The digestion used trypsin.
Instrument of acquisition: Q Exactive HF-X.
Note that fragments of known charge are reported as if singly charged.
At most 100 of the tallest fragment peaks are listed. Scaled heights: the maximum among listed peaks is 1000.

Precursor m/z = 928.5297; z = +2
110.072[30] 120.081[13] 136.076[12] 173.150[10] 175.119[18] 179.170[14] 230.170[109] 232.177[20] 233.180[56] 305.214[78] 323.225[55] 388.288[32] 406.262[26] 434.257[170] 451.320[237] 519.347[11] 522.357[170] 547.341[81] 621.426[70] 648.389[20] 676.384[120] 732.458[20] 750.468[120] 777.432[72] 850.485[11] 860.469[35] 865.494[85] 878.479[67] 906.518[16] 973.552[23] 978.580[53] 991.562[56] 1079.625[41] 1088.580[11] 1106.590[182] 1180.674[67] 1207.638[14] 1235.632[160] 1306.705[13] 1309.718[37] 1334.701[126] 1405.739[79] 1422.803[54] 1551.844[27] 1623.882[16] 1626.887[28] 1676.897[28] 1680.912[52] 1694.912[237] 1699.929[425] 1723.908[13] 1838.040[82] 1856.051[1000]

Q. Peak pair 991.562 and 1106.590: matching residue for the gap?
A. For a gap of 115.028, the match is aspartate (D), with residue mass 115.027.

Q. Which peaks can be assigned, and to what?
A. y1 451.320, y2 522.357, y3 621.426, y4 750.468, y5 865.494, y6 978.580, y7 1079.625, y8 1180.674, y9 1309.718, y10 1422.803, b1 434.257, b2 547.341, b3 676.384, b4 777.432, b5 878.479, b6 991.562, b7 1106.590, b8 1235.632, b9 1334.701, b10 1405.739, y4-H2O 732.458, b5-H2O 860.469, b6-H2O 973.552, b7-H2O 1088.580, a1 406.262, a2 519.347, a3 648.389, a5 850.485, a8 1207.638, a9 1306.705, p 1856.051, whole tag 305.214

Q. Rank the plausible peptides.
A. [TMTpro]-ELETTLDEVAK[TMTpro]
Certainty: firm, 99%
Competing matches: nothing close

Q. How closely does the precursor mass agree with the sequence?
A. A theoretical m/z of 928.5291 puts the error at +0.7 ppm.

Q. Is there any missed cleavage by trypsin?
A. No.